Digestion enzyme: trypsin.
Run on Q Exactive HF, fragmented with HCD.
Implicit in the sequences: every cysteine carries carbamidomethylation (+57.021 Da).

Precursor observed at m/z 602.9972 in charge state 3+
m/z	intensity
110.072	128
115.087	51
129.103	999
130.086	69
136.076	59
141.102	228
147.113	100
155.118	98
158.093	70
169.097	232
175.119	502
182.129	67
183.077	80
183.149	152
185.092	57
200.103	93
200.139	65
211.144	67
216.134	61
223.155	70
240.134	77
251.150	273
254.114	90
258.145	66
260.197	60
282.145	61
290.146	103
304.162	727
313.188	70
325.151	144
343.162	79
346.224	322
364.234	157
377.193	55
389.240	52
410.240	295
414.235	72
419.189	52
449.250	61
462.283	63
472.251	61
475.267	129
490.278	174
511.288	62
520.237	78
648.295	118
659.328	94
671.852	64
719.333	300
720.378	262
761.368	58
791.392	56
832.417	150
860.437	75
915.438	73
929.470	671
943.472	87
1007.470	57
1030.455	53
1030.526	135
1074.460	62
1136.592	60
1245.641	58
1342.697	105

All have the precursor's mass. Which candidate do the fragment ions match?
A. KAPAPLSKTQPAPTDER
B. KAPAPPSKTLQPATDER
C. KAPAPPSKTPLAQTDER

C - KAPAPPSKTPLAQTDER.

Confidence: confident, 99%
Identified fragments: y2 = 304.162, y8 = 929.470, y1 = 175.119, y6 = 719.333, int(PPSK) = 410.240, y13++ = 720.378, y7 = 832.417, y9 = 1030.526, y5 = 648.295, y12 = 1342.697, y4 = 520.237, int(APA) = 240.134, int(PSKT) = 414.235, int(PSK) = 313.188, y1-NH3 = 158.093, b2-H2O = 182.129, b2 = 200.139, y12++ = 671.852, int(PPSKT) = 511.288, int(PPS) = 282.145, y11 = 1245.641, y3 = 419.189
Looks chimeric with: AQM(+15.99)VQEDLEK (2+), giving y1 = 147.113, b2 = 200.103, y3 = 389.240, y6 = 761.368, y7 = 860.437, y8 = 1007.470